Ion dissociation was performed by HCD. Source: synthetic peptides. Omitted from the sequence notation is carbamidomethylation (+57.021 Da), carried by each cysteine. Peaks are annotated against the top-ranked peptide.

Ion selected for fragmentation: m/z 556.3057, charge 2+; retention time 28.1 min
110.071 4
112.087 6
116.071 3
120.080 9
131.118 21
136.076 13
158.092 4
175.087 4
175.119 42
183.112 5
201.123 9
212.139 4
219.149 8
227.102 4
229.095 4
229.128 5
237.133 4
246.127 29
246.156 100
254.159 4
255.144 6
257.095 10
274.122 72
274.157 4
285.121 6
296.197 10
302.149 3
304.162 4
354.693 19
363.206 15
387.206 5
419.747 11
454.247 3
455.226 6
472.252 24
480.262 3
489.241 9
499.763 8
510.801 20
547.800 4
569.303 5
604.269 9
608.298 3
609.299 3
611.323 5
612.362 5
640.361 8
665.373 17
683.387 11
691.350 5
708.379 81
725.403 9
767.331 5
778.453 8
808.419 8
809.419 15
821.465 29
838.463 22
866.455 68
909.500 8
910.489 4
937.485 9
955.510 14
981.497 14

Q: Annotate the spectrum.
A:
175.119	y(1)
246.156	y(2)
472.252	y(4)
725.403	y(6)
363.206	y(6)++
419.747	y(7)++
499.763	y(8)++
274.122	b(2)
387.206	b(3)
640.361	b(5)
866.455	b(7)
937.485	b(8)
158.092	y(1)-NH3
229.128	y(2)-NH3
455.226	y(4)-NH3
611.323	y(5)-NH3
708.379	y(6)-NH3
354.693	y(6)-NH3++
821.465	y(7)-NH3
981.497	y(8)-NH3
246.127	a(2)
612.362	a(5)
838.463	a(7)
909.500	a(8)
227.102	internal PE
254.159	internal PR
112.087	imm R-NH3

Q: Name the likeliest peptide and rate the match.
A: LCLPRPEAR
How sure: firm

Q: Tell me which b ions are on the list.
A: b2, b3, b5, b7 and b8.